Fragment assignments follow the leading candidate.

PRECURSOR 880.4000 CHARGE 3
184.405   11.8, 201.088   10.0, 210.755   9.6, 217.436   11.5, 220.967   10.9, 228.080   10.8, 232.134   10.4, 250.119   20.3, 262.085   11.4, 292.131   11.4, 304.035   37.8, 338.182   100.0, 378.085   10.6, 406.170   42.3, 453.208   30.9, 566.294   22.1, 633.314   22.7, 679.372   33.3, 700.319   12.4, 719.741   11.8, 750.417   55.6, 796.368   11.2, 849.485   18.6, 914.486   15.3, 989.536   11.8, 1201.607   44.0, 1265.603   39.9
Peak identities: 250.119 (a2), 262.085 (int NM[Oxidation]), 292.131 (int YQ), 338.182 (y2), 406.170 (b3), 453.208 (y3), 566.294 (y4), 633.314 (y11^2), 679.372 (y5), 700.319 (b5), 750.417 (y6), 796.368 (b6-17), 849.485 (y7), 989.536 (y9-64), 1265.603 (y11)
Ranking:
1. NYQFFIGENM[Oxidation]NPDGM[Oxidation]VALLDYR (0.90)
Precursor mass error: -1.9 ppm | Intensity explained: 70% | Backbone bonds with an ion: 9 of 21 | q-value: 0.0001 | Observed mass: 2638.178 Da

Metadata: Digestion was done with trypsin. Tandem mass spectra were obtained on Q Exactive HF.